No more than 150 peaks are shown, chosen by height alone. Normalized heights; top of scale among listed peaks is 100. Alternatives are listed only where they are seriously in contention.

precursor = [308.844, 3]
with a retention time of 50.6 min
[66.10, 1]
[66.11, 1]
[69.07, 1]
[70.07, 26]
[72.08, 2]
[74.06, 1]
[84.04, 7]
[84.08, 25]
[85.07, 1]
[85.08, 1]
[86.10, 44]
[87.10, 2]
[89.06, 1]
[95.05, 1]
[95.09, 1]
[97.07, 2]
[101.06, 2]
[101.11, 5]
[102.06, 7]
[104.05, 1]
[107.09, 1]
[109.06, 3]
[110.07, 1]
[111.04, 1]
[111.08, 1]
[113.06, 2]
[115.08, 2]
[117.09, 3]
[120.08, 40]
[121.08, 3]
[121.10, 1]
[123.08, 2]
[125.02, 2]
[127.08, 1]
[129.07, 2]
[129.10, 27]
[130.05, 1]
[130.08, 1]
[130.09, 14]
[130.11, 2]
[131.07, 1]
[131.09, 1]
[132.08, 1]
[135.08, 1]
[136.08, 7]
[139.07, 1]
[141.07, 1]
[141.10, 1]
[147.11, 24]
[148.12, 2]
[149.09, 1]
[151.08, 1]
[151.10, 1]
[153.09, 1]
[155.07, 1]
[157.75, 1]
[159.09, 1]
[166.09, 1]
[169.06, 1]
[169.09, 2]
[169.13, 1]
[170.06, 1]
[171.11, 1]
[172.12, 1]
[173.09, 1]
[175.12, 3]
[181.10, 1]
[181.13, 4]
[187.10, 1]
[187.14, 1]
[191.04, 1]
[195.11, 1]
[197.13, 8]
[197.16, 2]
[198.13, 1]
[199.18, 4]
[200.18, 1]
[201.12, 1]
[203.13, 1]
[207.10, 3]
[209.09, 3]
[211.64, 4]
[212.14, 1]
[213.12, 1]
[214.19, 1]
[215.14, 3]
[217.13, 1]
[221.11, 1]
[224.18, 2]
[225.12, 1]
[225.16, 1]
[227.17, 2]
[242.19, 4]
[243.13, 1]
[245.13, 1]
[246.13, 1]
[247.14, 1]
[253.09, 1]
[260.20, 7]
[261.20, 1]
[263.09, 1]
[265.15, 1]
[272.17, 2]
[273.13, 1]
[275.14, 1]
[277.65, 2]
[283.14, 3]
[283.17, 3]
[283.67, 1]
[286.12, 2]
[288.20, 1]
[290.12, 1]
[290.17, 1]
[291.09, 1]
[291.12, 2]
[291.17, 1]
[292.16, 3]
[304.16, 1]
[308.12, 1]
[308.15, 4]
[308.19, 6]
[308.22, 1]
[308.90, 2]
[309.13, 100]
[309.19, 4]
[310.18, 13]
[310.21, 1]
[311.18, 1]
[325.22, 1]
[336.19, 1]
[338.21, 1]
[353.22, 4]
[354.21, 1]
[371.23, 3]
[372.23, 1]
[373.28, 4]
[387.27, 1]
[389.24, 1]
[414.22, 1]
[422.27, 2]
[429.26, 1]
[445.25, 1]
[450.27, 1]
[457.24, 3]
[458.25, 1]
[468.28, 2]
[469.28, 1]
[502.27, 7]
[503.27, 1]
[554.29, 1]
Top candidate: KIEPFYK, probability 90%
Elemental formula: C46H69N9O11
Calculated mass: 923.5117 Da
Explained intensity: 50%
Backbone bonds with an ion: 4 of 6
Protein: Transducin beta-like protein 3 (Tbl3, Q8C4J7)
Position in protein: 20-26
Species: Mus musculus
Measured neutral mass: 923.510 Da
Identified fragments:
70.07 → immonium P
74.06 → y1^2
84.04 → immonium E-18
84.08 → immonium K-17
85.08 → immonium K-17 13C
86.10 → immonium L/I
87.10 → immonium L/I 13C
101.11 → a1
102.06 → immonium E
120.08 → immonium F
121.08 → immonium F 13C
129.10 → y1-18
130.09 → y1-17
131.09 → y1-17 13C
136.08 → immonium Y
147.11 → y1
148.12 → y1 13C
214.19 → a2
215.14 → int IE-28
217.13 → int PF-28
224.18 → b2-18
225.12 → int IE-18
225.16 → b2-17
242.19 → b2
243.13 → int IE
245.13 → int PF
277.65 → y4^2
292.16 → y2-18
353.22 → b3-18
371.23 → b3
372.23 → b3 13C
450.27 → b4-18
457.24 → y3
458.25 → y3 13C
468.28 → b4
469.28 → b4 13C
554.29 → y4

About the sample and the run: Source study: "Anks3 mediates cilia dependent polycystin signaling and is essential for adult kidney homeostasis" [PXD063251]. The sample under study is from Mus musculus. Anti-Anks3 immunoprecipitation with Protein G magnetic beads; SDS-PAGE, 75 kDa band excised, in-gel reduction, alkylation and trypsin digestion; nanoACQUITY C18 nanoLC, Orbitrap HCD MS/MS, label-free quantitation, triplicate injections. Experimental condition: strain: Pkd1 flox/flox; Pax8rtTA; TetOCre; material: primary kidney cell culture; extract: anti-Anks3 immunoprecipitate, 75 kDa gel band. The proteins had been digested by trypsin. Acquisition instrument: Q Exactive Plus.